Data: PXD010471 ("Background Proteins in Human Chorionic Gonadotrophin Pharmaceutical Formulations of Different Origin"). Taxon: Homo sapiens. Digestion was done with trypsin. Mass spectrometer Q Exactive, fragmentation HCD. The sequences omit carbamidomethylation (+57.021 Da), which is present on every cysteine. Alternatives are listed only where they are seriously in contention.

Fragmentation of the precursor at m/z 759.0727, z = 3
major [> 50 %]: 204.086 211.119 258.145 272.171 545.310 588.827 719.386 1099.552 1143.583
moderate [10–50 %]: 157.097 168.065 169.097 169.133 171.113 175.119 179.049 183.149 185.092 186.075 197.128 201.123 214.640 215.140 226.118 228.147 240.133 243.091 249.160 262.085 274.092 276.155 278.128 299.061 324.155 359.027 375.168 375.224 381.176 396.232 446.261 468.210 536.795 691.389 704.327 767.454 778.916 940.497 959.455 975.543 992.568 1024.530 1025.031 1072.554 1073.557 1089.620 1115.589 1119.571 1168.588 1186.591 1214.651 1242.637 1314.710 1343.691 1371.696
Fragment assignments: 175.119 [y1 +R], 272.171 [y2 +P], 214.640 [y3++ +R], 767.454 [y6 +PLE], 992.568 [y9 +PAG], 1089.620 [y10 +P], 545.310 [y10++], 588.827 [y11++ +S], 778.916 [y15++], 940.497 [y18++ +PPE], 1024.530 [y20++ +PA], 228.147 [b2 +AR], 396.232 [b4 +PA], 719.386 [b7 +PPE], 1099.552 [b11], 1186.591 [b12 +S], 375.224 [y6-H2O++], 975.543 [y9-NH3], 536.795 [y10-NH3++], 211.119 [b2-NH3], 1168.588 [b12-H2O], 691.389 [a7], 157.097 [int(SP-CO)], 169.097 [int(PA)], 185.092 [int(SP)], 226.118 [int(PAG)], 324.155 [int(PPE)], 381.176 [int(PPAD)], 468.210 [int(PPADS)], 1025.031 [y20++ iso1]
Peptide candidates:
  ARPAPPEPPADSPPAGPLERPR | 0.90
Modifications: none; Cleavage: one end was not made by the enzyme